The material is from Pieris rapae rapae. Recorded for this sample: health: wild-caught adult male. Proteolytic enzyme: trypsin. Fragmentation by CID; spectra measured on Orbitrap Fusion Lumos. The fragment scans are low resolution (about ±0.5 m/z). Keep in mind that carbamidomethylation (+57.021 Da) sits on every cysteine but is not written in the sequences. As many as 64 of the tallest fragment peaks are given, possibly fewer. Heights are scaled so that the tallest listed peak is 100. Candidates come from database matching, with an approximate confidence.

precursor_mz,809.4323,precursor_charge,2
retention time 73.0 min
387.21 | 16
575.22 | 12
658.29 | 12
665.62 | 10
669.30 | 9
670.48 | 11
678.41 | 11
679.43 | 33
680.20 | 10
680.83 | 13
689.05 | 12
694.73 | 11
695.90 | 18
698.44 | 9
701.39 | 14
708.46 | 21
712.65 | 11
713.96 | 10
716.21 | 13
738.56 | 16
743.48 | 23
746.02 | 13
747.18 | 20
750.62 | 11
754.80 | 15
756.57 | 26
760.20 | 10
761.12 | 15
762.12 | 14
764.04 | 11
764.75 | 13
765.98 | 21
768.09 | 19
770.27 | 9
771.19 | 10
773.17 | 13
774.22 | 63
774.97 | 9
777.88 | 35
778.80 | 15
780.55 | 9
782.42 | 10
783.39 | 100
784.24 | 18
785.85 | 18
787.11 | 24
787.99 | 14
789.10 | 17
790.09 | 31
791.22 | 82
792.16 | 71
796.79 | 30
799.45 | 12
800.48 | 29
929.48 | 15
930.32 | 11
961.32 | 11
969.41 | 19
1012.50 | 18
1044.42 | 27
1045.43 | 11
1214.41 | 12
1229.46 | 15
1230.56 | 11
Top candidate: FIQNADSVQEVVLR [highly likely]
Elemental formula: C71H116N20O23
Precursor mass error: -1.3 ppm
From protein: Uncharacterized protein (PMACD_LOCUS12394, A0A821VWA8)
Residues: 156-169
Precursor neutral mass: 1616.850 Da
Fragment ions: [(387.21, "y3"), (679.43, "y12^2+"), (743.48, "y6"), (800.48, "prec-H2O^2+"), (929.48, "y8"), (930.32, "y8 isotope"), (1044.42, "y9"), (1045.43, "y9 isotope"), (1229.46, "y11"), (1230.56, "y11 isotope")]